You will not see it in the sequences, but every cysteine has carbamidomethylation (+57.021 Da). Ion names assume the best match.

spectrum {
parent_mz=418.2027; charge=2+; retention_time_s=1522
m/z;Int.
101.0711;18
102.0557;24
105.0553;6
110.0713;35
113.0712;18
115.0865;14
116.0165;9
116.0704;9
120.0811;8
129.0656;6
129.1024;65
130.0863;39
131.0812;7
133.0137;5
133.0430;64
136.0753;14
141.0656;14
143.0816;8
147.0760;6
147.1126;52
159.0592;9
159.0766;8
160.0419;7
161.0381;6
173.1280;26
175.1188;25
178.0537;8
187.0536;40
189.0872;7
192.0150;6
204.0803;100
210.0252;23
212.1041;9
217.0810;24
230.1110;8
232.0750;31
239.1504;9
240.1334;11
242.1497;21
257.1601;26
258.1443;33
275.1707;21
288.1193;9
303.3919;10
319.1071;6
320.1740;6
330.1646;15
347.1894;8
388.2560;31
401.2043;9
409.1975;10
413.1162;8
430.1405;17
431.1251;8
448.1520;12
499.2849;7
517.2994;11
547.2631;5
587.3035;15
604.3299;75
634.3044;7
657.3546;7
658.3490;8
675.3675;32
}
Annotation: 101.07 [imm. Q] | 102.06 [imm. E] | 129.10 [y1-H2O] | 130.09 [y1-NH3] | 131.08 [int(AS-CO)] | 133.04 [a1] | 141.07 [int(AS-H2O)] | 147.11 [y1] | 159.08 [int(AS)] | 189.09 [int(SE-CO)] | 204.08 [a2] | 217.08 [int(SE)] | 232.08 [b2] | 242.15 [int(LQ)] | 257.16 [y2-H2O] | 258.14 [y2-NH3] | 275.17 [y2] | 288.12 [int(ASE)] | 319.11 [b3] | 330.16 [int(SEL)] | 388.26 [y3] | 401.20 [int(ASEL)] | 409.20 [precursor-H2O++] | 430.14 [b4-H2O] | 448.15 [b4] | 499.28 [y4-H2O] | 517.30 [y4] | 587.30 [y5-NH3] | 604.33 [y5] | 657.35 [y6-H2O] | 675.37 [y6]
Candidate peptides:
1. CASELQK, confident
Mods: only the fixed ones | Formula: C33H58N10O13S | Theoretical neutral mass: 834.3906 Da | Precursor mass error: +0.4 ppm | Explained intensity: 68% | Backbone bonds with an ion: 6 of 6 | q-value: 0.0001

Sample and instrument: Protease used: trypsin. The measurements used Q Exactive as the mass spectrometer and HCD for fragmentation.